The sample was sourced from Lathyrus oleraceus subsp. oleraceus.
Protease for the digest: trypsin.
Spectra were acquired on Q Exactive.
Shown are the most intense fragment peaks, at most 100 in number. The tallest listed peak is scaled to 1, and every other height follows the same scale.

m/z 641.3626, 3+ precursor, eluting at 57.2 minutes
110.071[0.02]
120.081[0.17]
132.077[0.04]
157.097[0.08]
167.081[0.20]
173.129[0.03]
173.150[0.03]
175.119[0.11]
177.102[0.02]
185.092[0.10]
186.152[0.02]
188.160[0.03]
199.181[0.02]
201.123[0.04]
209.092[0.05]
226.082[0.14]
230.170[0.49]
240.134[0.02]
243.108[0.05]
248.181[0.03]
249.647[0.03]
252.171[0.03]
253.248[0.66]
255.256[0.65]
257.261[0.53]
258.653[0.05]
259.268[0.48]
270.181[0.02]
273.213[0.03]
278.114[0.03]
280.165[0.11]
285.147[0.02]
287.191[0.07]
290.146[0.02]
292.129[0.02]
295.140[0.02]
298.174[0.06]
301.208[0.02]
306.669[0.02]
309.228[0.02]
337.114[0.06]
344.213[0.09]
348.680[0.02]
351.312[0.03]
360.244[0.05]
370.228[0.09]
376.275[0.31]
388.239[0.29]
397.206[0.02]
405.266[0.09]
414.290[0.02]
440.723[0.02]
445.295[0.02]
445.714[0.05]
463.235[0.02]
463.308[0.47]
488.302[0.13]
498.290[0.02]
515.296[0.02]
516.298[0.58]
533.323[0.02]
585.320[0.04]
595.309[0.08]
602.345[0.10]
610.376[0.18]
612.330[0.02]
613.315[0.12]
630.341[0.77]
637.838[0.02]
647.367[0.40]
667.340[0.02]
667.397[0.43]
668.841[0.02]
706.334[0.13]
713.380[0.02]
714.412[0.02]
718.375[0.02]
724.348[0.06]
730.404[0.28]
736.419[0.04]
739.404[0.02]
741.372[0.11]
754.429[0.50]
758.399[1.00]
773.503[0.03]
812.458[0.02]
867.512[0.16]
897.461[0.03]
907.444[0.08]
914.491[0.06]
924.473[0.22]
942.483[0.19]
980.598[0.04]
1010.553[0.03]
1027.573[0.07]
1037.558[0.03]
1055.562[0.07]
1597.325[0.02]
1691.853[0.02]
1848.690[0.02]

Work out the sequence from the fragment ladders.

Precursor m/z 641.3626, charge 3+, neutral mass 1921.066 Da.

y ions in order from the C-terminus, measured from water plus a proton (19.018):
y1 376.275: +357.257 = K(+229.16)
y2 463.308: +87.033 = S
y3 610.376: +147.068 = F
y4 667.397: +57.021 = G
y5 754.429: +87.032 = S
y6 867.512: +113.083 = L/I
y7 980.598: +113.086 = L/I
Subtracting the last y ion from MH+: 941.48 = unidentified residues

For the b series, read from the N-terminus and start from a proton (1.007):
b1 287.191: +286.184 = G with the terminal +229.16
b2 388.239: +101.048 = T
b3 516.298: +128.059 = Q
b4 630.341: +114.043 = N
b5 758.399: +128.058 = Q
b7 942.483: +184.084 = possibly P + S (order not shown)
b8 1055.562: +113.079 = L/I

Sequence with mass gaps: [TMT6plex]-GTQNQ[184.084]LLSGFSK[TMT6plex]. Any L could be I.

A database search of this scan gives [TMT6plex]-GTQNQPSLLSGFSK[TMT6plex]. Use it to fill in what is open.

184.084 = PS (calculated 184.085)
Calculated mass 1921.067 Da; observed 1921.066 Da.

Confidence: 0.99
Fragment assignments: 376.28 [y1], 463.31 [y2], 610.38 [y3], 667.40 [y4], 754.43 [y5], 867.51 [y6], 980.60 [y7], 287.19 [b1], 388.24 [b2], 516.30 [b3], 630.34 [b4], 758.40 [b5], 942.48 [b7], 1055.56 [b8], 445.30 [y2-H2O], 736.42 [y5-H2O], 370.23 [b2-H2O], 498.29 [b3-H2O], 612.33 [b4-H2O], 613.32 [b4-NH3], 741.37 [b5-NH3], 924.47 [b7-H2O], 1037.56 [b8-H2O], 360.24 [a2], 488.30 [a3], 602.35 [a4], 730.40 [a5], 914.49 [a7], 1027.57 [a8], 157.10 [PS-CO internal], 167.08 [PS-H2O internal], 173.13 [SL-CO internal], 185.09 [PS internal], 201.12 [SL internal], 243.11 [QN internal], 280.17 [PSL-H2O internal], 292.13 [SGF internal], 298.17 [PSL internal], 120.08 [imm. F], 230.17 [intact tag]